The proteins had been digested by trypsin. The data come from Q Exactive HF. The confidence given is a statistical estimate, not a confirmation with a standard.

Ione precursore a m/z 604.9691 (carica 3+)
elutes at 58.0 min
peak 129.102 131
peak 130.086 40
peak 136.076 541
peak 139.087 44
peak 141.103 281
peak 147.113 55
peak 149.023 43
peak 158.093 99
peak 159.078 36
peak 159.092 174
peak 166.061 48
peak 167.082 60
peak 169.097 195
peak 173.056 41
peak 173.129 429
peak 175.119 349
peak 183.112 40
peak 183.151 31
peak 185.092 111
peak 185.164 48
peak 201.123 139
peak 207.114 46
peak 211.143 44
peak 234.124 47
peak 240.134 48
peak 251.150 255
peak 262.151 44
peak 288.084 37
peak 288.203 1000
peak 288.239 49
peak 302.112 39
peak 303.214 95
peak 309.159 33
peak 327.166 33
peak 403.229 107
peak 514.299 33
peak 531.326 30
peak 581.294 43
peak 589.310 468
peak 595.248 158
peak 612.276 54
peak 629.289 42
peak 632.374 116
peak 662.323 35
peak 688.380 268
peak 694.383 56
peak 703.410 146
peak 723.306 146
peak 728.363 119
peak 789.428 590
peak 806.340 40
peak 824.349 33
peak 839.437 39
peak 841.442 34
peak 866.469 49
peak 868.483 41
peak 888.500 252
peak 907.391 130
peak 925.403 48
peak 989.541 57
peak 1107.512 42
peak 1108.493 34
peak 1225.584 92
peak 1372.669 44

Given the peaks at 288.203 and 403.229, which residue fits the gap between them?
Gap 115.026: aspartate (D), residue mass 115.027.

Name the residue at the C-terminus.
R, that is, arginine.

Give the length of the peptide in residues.
Residues: 15.

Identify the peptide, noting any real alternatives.
LHDNDQTTVTVWDLR, 99%

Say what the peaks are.
158.09 is y1-NH3+; 159.09 is immonium W; 173.13 is int TV-CO; 175.12 is y1+; 183.11 is int TV-H2O; 201.12 is int TV; 251.15 is b2+; 288.20 is y2+; 302.11 is int WD; 403.23 is y3+; 589.31 is y4+; 595.25 is b5+; 688.38 is y5+; 723.31 is b6+; 789.43 is y6+; 806.34 is b7-H2O+; 824.35 is b7+; 888.50 is y7+; 907.39 is b8-H2O+; 925.40 is b8+; 989.54 is y8+; 1107.51 is b10-H2O+; 1108.49 is b10-NH3+

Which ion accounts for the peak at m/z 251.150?
You are looking at b2+ at m/z 251.150, which corresponds to the first 2 residues (LH), charge 1+.

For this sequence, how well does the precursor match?
From the calculated m/z, 604.9674, an error of +2.9 ppm follows.

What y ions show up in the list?
y1, y2, y3, y4, y5, y6, y7 and y8.

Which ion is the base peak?
The peak at m/z 288.203 comes from y2+, that is, the last 2 residues (LR), charge 1+.